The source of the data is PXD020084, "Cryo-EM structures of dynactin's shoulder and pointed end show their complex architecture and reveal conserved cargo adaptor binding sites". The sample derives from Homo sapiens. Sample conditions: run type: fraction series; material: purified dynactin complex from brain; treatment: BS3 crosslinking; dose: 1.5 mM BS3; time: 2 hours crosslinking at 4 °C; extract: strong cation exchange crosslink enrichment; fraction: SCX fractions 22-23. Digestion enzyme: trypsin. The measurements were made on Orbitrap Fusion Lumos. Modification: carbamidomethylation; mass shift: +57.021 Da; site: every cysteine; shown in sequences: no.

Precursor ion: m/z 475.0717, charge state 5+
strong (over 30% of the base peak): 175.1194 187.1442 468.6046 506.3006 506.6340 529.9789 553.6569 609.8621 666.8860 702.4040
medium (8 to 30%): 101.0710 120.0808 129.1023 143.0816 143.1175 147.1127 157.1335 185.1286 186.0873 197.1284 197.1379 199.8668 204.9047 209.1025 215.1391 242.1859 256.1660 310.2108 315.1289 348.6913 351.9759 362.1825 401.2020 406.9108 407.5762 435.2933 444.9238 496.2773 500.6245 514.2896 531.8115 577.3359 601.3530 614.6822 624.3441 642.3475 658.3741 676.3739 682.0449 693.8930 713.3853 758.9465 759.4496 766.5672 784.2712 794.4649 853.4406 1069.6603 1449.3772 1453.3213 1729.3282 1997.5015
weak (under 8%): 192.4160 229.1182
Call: ITLGEQAAALANPHDRVVALRR
Est. probability: 99%
Mods: none
Formula: C102H175N35O30
Error: -1.0 ppm
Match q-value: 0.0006
Source protein: Probable E3 ubiquitin-protein ligase HERC1 (HERC1, Q15751)
Location: 3155-3176
Protein's organism: Homo sapiens
Neutral mass: 2370.322 Da
Residues the ladder does not order: I1-T2, G4-E5, P13-D15, R16-R21
Peak annotations:
  101.07 imm(Q)
  143.08 int(AA)
  157.13 int(AL-CO)
  175.12 y1+
  185.13 int(AL)
  186.09 int(AN)
  187.14 a2+
  197.13 b2-H2O+
  215.14 b2+
  256.17 int(AAL)
  310.21 b3-H2O+
  315.13 int(GEQ)
  401.20 int(TLGE)
  406.91 y10+++
  435.29 y7++
  444.92 y11+++
  468.60 y12+++
  496.28 b5-H2O+
  506.30 y13+++
  506.63 y13+++ isotope
  514.29 b5+
  529.98 y14+++
  553.66 y15+++
  577.34 y16+++
  601.35 y10-NH3++
  609.86 y10++
  642.35 b6+
  658.37 y11-NH3++
  666.89 y11++
  682.04 y19+++
  693.89 y12-NH3++
  702.40 y12++
  713.39 b7+
  758.95 y13++
  759.45 y13++ isotope
  794.46 y14++